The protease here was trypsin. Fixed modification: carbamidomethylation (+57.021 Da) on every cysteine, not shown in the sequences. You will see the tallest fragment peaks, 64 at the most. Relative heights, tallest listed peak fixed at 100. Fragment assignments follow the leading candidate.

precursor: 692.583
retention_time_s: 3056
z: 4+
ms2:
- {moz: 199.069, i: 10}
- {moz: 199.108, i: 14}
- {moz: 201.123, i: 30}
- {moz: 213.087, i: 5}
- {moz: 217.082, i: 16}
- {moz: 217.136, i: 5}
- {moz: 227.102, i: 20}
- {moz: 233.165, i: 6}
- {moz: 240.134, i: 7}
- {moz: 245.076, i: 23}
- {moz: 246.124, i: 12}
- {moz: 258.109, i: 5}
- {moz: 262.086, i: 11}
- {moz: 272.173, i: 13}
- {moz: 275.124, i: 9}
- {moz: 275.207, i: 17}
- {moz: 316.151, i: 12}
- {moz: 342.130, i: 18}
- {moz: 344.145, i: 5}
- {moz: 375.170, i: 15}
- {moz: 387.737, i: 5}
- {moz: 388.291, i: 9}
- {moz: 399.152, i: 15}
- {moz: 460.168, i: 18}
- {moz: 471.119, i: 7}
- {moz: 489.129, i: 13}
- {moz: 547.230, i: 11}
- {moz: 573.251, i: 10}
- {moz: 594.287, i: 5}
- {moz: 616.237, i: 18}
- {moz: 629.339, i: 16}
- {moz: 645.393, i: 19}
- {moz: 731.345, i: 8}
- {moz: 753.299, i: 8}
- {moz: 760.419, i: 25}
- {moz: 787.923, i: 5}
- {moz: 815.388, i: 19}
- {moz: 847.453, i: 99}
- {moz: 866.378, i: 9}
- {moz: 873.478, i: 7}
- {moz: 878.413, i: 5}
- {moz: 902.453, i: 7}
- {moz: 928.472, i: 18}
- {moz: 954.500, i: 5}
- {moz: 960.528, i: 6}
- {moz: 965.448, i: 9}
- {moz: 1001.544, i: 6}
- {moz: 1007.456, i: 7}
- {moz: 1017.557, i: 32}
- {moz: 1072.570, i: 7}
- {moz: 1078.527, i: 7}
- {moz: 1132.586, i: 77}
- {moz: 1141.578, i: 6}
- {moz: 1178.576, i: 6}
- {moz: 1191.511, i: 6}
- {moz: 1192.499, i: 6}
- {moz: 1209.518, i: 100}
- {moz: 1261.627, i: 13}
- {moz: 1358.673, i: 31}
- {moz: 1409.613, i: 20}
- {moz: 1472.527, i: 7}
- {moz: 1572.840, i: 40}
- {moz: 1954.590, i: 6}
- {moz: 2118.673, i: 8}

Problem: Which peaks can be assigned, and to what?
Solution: y2+ = 275.21; y3+ = 388.29; y5+ = 645.39; y6+ = 760.42; y7+ = 847.45; y8+ = 960.53; y9+ = 1017.56; y10+ = 1132.59; y11+ = 1261.63; y12+ = 1358.67; b2+ = 201.12; b3+ = 316.15; b9+ = 1078.53; b12+ = 1409.61; int(DPE) = 342.13; int(VDE) = 344.15; int(PEN[+0.9840]G) = 399.15; int(SDEQ) = 460.17

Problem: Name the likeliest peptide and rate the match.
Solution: TVDEVLHHFESDPEN[+0.9840]GLSDEQIKK
Assignment confidence: 0.98

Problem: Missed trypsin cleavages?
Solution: 1 missed, following K23.

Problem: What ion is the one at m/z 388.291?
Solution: You are looking at y3+ at m/z 388.291, which corresponds to the last 3 residues (IKK), charge 1+.